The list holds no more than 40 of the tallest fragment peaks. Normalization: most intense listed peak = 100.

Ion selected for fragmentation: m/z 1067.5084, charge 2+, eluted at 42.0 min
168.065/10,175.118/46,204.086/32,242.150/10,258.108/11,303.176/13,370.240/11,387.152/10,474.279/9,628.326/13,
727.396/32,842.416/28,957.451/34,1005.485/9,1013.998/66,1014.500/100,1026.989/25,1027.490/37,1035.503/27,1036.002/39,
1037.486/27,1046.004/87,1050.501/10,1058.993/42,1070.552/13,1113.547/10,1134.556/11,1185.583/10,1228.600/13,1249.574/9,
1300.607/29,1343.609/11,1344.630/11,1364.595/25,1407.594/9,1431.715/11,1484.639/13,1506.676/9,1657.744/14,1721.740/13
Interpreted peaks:
175.12 y(1)
303.18 y(2)
474.28 y(3)
1407.59 y(11)
1506.68 y(12)
370.24 b(3)
628.33 b(5)
727.40 b(6)
842.42 b(7)
957.45 b(8)
1343.61 y(11)-CH4SO
1035.50 parent-CH4SO++
1058.99 parent-NH3++
387.15 QEE internal
1036.00 parent-CH4SO++ 13C
Likeliest peptide: KLQEEVDDANM(+15.99)ELEK(+43.01)QR
Reliability: 0.90
PTMs: oxidation on M11 and carbamylation on K15; Molecular formula: C86H144N26O35S; Theoretical neutral mass: 2133.0008 Da; Explained intensity: 36%; Backbone bonds with an ion: 8 of 16; Protein match: Myosin motor domain-containing protein (DPMN_026642, A0A9D4RDQ0); Order not fixed by the main ion series: K1-Q3, A9-E14

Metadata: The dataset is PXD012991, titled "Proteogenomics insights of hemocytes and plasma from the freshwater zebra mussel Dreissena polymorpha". Organism(s): Dreissena polymorpha. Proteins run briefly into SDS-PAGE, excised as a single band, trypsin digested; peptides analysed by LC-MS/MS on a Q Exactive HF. Proteins were subjected to digestion with trypsin.